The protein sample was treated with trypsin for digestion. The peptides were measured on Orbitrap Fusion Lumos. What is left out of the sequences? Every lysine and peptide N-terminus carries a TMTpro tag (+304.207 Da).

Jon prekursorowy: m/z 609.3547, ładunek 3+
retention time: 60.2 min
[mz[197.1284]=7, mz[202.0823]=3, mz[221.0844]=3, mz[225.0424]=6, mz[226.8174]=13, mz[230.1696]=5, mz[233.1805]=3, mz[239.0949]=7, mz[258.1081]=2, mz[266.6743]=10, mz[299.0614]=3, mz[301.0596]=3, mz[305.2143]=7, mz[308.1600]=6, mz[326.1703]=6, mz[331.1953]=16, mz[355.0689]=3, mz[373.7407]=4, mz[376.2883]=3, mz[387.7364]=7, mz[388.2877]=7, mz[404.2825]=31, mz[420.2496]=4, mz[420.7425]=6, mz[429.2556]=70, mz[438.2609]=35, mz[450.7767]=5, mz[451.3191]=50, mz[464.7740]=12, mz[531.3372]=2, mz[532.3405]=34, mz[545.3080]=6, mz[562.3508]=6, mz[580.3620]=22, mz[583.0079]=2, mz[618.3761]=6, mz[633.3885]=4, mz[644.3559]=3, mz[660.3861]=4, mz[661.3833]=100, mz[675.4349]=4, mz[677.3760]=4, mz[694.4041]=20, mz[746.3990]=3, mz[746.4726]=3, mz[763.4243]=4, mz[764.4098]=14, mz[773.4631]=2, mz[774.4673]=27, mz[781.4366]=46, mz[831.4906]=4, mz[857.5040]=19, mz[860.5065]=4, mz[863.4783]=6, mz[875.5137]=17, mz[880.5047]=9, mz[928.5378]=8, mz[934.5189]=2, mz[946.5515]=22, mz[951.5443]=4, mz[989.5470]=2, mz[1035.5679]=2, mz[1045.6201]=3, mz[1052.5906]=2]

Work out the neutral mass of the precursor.
The expression (m/z − 1.00728) × 3 evaluates to 1825.042 Da.

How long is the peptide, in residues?
A total of 11 residues.

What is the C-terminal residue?
That is lysine (K).

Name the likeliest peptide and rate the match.
1. VQEITAVSNEK, 0.99

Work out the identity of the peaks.
661.3833 (b3) | 451.3191 (y1) | 781.4366 (y4) | 532.3405 (b2) | 404.2825 (b1) | 774.4673 (b4) | 580.3620 (y2) | 946.5515 (b6) | 694.4041 (y3) | 857.5040 (b5-18) | 875.5137 (b5) | 764.4098 (y4-17) | 880.5047 (y5) | 928.5378 (b6-18) | 305.2143 (intact tag) | 863.4783 (y5-17) | 562.3508 (y2-18) | 677.3760 (y3-17) | 763.4243 (y4-18) | 633.3885 (a3) | 951.5443 (y6) | 644.3559 (b3-17) | 746.4726 (a4) | 376.2883 (a1) | 1045.6201 (b7) | 202.0823 (int SN) | 1035.5679 (y7-17) | 258.1081 (int QE) | 1052.5906 (y7) | 934.5189 (y6-17)

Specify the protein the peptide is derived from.
Large Ala/Glu-rich protein (Bd1169, Q6MNR9), residues 388 to 398.

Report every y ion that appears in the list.
y1, y2, y3, y4, y5, y6 and y7.

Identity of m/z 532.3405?
The ion b2 accounts for m/z 532.3405: the first 2 residues (VQ), charge 1+.